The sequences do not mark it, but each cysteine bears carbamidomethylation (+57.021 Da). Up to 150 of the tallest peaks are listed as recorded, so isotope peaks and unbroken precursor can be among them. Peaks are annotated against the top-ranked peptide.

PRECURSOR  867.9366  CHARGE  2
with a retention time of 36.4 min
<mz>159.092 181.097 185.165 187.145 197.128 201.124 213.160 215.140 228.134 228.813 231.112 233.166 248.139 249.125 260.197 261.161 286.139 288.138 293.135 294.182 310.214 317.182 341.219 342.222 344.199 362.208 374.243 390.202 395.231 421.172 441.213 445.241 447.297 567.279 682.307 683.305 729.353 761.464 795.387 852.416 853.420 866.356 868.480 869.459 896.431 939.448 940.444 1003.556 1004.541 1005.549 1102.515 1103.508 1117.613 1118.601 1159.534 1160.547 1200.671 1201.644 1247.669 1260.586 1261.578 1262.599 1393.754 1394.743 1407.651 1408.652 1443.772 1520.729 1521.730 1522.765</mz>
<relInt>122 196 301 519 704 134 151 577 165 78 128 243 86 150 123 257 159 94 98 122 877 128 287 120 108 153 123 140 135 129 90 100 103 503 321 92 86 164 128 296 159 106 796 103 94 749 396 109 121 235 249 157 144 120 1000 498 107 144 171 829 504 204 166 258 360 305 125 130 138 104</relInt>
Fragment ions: 294.182 y2, 395.231 y3, 567.279 y5, 682.307 y6, 795.387 y7, 852.416 y8, 939.448 y9, 1102.515 y10, 1159.534 y11, 1260.586 y12, 1407.651 y13, 1520.729 y14, 215.140 b2, 197.128 b2-H2O, 310.214 b3-H2O, 187.145 a2, 231.112 int FT-H2O, 233.166 int LF-CO, 249.125 int FT, 261.161 int LF, 286.139 int GID, 344.199 int TLF-H2O, 362.208 int TLF, 421.172 int GDTF, 683.305 y6 M+1, 853.420 y8 M+1, 940.444 y9 M+1, 1160.547 y11 M+1, 1408.652 y13 M+1, 1521.730 y14 M+1
Peptide: ITLFTGYSGIDGDTFK
Probability: 0.99
Other candidates: -
Modified residues: none
Formula: C80H119N17O26
Calculated monoisotopic mass: 1733.8512 Da
Precursor mass error: +4.3 ppm
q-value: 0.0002
Order not shown by the fragments: I1-T2, G12-D13, F15-K16

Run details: Sample conditions: organism: Plasmodium falciparum; strain: NF54; extract: streptavidin pull-down of biotinylated proteins; method: nanoLC-MS/MS Orbitrap Exploris 480 DDA positive mode. Proteolysis: trypsin. For these spectra the fragmentation method was HCD.